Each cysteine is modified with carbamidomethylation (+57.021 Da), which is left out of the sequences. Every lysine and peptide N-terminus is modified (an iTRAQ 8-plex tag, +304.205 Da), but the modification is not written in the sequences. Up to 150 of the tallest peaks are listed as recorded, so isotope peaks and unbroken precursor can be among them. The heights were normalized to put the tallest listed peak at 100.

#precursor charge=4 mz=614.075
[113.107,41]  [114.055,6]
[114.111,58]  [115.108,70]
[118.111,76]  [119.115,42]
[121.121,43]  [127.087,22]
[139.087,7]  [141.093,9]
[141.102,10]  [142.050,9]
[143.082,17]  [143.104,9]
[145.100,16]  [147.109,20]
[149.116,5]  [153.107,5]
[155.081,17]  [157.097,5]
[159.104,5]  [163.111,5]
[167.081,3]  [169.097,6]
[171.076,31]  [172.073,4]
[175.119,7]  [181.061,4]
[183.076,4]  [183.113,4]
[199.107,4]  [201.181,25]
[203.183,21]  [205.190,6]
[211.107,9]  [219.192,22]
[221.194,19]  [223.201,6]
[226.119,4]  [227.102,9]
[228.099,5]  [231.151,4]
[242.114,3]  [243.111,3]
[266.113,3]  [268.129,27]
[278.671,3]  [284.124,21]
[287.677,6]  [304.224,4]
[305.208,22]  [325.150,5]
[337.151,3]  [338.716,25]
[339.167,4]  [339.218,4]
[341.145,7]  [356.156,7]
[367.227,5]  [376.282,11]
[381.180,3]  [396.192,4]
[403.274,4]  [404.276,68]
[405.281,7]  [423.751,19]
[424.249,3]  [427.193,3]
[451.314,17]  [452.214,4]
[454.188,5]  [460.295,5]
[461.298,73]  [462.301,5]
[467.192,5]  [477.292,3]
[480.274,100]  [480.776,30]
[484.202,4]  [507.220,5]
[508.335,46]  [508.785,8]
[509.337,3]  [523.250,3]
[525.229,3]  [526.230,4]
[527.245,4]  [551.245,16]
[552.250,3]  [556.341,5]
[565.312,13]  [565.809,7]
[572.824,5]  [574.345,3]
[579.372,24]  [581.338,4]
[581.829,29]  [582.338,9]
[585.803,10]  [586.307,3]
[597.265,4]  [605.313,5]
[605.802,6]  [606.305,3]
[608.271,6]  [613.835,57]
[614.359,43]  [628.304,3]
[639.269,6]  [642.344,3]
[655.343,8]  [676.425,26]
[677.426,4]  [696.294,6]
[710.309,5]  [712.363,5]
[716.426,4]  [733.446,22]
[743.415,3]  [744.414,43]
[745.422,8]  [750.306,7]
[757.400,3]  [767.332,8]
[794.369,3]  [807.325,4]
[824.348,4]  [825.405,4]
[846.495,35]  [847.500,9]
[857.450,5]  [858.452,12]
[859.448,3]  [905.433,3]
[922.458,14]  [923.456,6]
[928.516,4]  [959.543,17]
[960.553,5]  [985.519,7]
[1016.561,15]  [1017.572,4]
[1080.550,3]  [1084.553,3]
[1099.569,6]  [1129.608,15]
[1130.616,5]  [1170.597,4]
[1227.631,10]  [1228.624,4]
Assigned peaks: 113.107 (reporter ion), 114.111 (reporter ion), 115.108 (reporter ion), 118.111 (reporter ion), 119.115 (reporter ion), 121.121 (reporter ion), 127.087 (int GP-CO), 141.102 (int PA-CO), 143.082 (int GP[Oxidation]-CO), 155.081 (int GP), 169.097 (int PA), 171.076 (int GP[Oxidation]), 183.113 (int PP[Oxidation]-CO), 199.107 (int P[Oxidation]P[Oxidation]-CO), 211.107 (int PP[Oxidation]), 226.119 (int AGP), 227.102 (int P[Oxidation]P[Oxidation]), 242.114 (int GPS), 268.129 (int P[Oxidation]GP), 284.124 (int GP[Oxidation]P[Oxidation]), 325.150 (int GPP[Oxidation]G), 338.716 (y4 2+), 339.167 (int AGPP[Oxidation]), 339.218 (y4 2+ 13C), 341.145 (int GP[Oxidation]P[Oxidation]G), 356.156 (int PSGN), 367.227 (y5 2+), 376.282 (a1), 404.276 (b1), 405.281 (b1 13C), 423.751 (y6 2+), 424.249 (y6 2+ 13C), 427.193 (int PSGNA), 451.314 (y1), 452.214 (int P[Oxidation]P[Oxidation]GPA), 454.188 (int P[Oxidation]GP[Oxidation]P[Oxidation]G), 461.298 (b2), 462.301 (b2 13C), 480.274 (y7 2+), 480.776 (y7 2+ 13C), 508.335 (y2), 508.785 (y8 2+), 509.337 (y2 13C), 525.229 (int P[Oxidation]P[Oxidation]GPSG), 551.245 (int PP[Oxidation]GP[Oxidation]P[Oxidation]G), 552.250 (int PP[Oxidation]GP[Oxidation]P[Oxidation]G 13C), 556.341 (b3-H2O), 565.312 (y9 2+), 565.809 (y9 2+ 13C), 574.345 (b3), 579.372 (y3), 642.344 (y11 2+), 676.425 (y4), 677.426 (y4 13C), 716.426 (y5-NH3), 733.446 (y5), 744.414 (b5), 745.422 (b5 13C), 846.495 (y6), 847.500 (y6 13C), 959.543 (y7), 960.553 (y7 13C), 985.519 (b8), 1016.561 (y8), 1017.572 (y8 13C), 1099.569 (b9), 1129.608 (y9), 1130.616 (y9 13C), 1170.597 (b10), 1227.631 (b11), 1228.624 (b11 13C)
Proposed peptide: VGP[Oxidation]P[Oxidation]GPSGNAGPP[Oxidation]GP[Oxidation]P[Oxidation]GPAGK, more likely than not, 75%
Measured neutral mass: 2452.271 Da

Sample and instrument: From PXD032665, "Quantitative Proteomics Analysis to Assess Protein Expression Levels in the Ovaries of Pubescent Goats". The sample comes from Capra hircus. Conditions of this sample: strain: Anhui white goat; material: ovary; itraq mix: prepubertal and pubertal ovaries. The protease here was trypsin. Note that the instrument was Q Exactive HF.